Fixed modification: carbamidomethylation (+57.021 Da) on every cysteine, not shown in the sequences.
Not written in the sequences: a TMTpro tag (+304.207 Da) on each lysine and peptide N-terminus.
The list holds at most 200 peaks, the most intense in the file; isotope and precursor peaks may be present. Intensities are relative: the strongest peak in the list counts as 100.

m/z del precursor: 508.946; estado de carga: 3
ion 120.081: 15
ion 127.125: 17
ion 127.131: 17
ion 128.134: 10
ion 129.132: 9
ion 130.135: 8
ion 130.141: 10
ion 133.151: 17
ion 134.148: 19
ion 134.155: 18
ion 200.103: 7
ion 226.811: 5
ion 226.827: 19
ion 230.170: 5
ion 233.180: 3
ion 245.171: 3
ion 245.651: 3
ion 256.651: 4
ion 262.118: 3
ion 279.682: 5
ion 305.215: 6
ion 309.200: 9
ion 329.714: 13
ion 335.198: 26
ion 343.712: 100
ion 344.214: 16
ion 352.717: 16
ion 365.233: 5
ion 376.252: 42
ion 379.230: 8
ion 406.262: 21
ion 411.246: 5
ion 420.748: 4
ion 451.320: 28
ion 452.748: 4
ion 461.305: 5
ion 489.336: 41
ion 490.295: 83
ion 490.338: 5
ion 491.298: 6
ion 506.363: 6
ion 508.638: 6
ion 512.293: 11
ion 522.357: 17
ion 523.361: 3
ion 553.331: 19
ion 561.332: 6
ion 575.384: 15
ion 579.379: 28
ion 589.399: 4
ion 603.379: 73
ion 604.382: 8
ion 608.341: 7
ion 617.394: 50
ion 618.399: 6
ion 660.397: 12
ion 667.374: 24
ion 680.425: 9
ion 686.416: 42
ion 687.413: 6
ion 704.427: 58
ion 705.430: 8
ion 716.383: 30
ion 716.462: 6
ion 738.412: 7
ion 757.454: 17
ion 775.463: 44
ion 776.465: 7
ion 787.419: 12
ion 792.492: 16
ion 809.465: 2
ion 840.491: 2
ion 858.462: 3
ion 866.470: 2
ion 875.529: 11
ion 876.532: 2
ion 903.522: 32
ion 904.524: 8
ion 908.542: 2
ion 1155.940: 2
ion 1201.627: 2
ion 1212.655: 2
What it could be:
1. TFNAAGFTHVR, 0.90
Mods: only the fixed ones
Explained intensity: 22%
Backbone bonds with an ion: 8 of 10
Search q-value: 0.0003
Species: Bdellovibrio bacteriovorus
Residues the ladder does not order: H9-R11
Interpreted peaks: 120.081 imm F, 127.125 reporter ion, 127.131 reporter ion, 128.134 reporter ion, 129.132 reporter ion, 130.135 reporter ion, 130.141 reporter ion, 133.151 reporter ion, 134.148 reporter ion, 134.155 reporter ion, 256.651 y4++, 305.215 intact tag, 406.262 b1+, 411.246 y3+, 512.293 y4+, 553.331 b2+, 667.374 b3+, 716.383 y6+, 738.412 b4+, 787.419 y7+, 858.462 y8+, 866.470 b6+

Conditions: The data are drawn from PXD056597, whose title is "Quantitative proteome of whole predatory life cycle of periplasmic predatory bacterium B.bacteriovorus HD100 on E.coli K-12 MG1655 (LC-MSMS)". organism=Bdellovibrio bacteriovorus HD100. Conditions of this sample: strain: HD100 and K-12 MG1655; material: cell pellet; genotype: wild type; medium: Ca/HEPES buffer. Protease used: trypsin. The measurements were made on Orbitrap Fusion Lumos.